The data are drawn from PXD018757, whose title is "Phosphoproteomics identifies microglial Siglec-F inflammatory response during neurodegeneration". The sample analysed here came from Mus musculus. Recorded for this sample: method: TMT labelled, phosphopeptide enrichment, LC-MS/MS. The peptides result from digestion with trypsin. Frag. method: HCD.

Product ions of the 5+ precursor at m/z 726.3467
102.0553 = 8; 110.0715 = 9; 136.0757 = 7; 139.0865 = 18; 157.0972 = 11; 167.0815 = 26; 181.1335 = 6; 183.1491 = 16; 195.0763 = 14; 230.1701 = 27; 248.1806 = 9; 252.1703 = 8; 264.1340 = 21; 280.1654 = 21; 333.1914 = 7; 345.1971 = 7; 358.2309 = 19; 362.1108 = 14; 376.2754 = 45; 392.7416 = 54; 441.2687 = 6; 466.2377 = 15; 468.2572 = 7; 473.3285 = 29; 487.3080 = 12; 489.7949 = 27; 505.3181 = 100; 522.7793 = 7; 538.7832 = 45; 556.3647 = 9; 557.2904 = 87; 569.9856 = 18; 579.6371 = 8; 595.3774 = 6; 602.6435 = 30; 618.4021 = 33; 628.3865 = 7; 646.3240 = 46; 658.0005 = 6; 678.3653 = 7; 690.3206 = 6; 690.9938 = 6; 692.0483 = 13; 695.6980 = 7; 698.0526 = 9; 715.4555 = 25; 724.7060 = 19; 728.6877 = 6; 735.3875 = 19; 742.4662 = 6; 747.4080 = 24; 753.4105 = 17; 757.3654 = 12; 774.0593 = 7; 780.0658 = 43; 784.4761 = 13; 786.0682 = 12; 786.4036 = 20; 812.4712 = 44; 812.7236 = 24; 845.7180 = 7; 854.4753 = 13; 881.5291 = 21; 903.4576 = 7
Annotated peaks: y1+ +K[TMT6plex] at 376.2754; y2+ +E at 505.3181; y3+ +I at 618.4021; y4+ +P at 715.4555; y4++ at 358.2309; y7++ +PPS[Phospho] at 538.7832; b1+ +[TMT6plex]-D at 345.1971; b4+ +VSD at 646.3240; b6++ +ER at 466.2377; b7++ +L at 522.7793; b10++ +S[Phospho]PA at 690.3206; b11+++ +K[TMT6plex] at 579.6371; y2-H2O+ at 487.3080; y5-H3PO4+ at 784.4761; y5-H3PO4++ at 392.7416; y6-H3PO4+ at 881.5291; y6-H3PO4++ at 441.2687; y7-H3PO4++ at 489.7949; b8-H3PO4++ at 557.2904; b12-H3PO4++ at 903.4576; internal PS[Phospho]P at 362.1108; immonium E at 102.0553; cleaved tag at 230.1701
Putative peptide: [TMT6plex]-DVSDERLS[Phospho]PAK[TMT6plex]S[Phospho]PSLSPS[Phospho]PPS[Phospho]PIEK[TMT6plex] 40%; alternatively [TMT6plex]-DVSDERLS[Phospho]PAK[TMT6plex]S[Phospho]PSLS[Phospho]PSPPS[Phospho]PIEK[TMT6plex] 35%; alternatively [TMT6plex]-DVSDERLS[Phospho]PAK[TMT6plex]SPSLS[Phospho]PS[Phospho]PPS[Phospho]PIEK[TMT6plex] 10%; alternatively [TMT6plex]-DVSDERLS[Phospho]PAK[TMT6plex]S[Phospho]PS[Phospho]LSPSPPS[Phospho]PIEK[TMT6plex] 5%
Positional isomers that this scan does not fully resolve.
From protein: Microtubule-associated protein 1B (Map1b, P14873); Location: 1240-1264; Taxon: Mus musculus; Precursor neutral mass: 3626.697 Da